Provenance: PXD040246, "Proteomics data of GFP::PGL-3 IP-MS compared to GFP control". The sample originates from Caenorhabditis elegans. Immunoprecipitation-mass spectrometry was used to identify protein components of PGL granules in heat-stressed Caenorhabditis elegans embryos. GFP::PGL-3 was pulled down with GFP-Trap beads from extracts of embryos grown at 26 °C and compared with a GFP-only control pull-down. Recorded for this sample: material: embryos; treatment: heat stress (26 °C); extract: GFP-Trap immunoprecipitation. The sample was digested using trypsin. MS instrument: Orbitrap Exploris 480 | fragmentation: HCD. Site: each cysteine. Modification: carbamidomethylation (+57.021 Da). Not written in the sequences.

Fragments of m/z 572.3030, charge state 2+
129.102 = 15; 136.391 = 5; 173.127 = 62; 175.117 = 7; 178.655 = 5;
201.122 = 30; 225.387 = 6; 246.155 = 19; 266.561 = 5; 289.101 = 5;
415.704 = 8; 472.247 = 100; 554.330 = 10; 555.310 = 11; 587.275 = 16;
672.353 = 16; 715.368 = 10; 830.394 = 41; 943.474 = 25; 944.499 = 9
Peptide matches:
  SIIDKDPEAR [confident]
PTMs: none
Mass error: -1.5 ppm
Organism: Caenorhabditis elegans
Measured neutral mass: 1142.591 Da
Order not shown by the fragments: S1-I2, P7-E8
Identified fragments: y1 +R = 175.117, y2 +A = 246.155, y4 +PE = 472.247, y5 +D = 587.275, y6 +K = 715.368, y7 +D = 830.394, y7^2 = 415.704, y8 +I = 943.474, b2 +SI = 201.122, b6 = 672.353, a2 = 173.127